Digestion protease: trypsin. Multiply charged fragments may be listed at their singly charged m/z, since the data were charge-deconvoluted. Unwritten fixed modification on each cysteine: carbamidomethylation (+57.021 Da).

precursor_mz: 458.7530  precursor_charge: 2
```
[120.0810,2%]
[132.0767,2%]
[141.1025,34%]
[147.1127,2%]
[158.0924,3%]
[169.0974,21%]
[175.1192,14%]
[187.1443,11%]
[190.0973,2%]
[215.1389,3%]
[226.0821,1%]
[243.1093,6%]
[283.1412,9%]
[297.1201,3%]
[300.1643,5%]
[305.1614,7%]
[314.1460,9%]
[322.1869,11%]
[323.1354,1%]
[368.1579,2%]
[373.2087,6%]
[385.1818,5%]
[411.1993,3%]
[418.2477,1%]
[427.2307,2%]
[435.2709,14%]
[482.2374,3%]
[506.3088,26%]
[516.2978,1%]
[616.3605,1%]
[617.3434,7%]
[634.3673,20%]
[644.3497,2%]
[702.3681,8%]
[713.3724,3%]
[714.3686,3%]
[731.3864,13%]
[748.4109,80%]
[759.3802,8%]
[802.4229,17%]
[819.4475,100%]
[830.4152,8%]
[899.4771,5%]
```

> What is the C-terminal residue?
R = arginine.

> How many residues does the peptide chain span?
8 residues.

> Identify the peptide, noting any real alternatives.
PANQAIFR
How sure: almost certain, 99%

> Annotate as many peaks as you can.
immonium F	120.0810
a2	141.1025
y1-NH3	158.0924
b2	169.0974
y1	175.1192
internal NQ	243.1093
b3	283.1412
y2-NH3	305.1614
internal ANQ	314.1460
y2	322.1869
internal ANQA	385.1818
b4	411.1993
y3-NH3	418.2477
internal NQAI	427.2307
y3	435.2709
b5	482.2374
y4	506.3088
y5-NH3	617.3434
y5	634.3673
y6-NH3	731.3864
y6	748.4109
y7-NH3	802.4229
y7	819.4475

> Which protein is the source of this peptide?
Aspartate--tRNA ligase, cytoplasmic (LOC118279989, A0A9R0E3J0, Spodoptera frugiperda), residues 224 to 231 (shared; other genes: 4).

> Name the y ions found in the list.
y1, y2, y3, y4, y5, y6 and y7.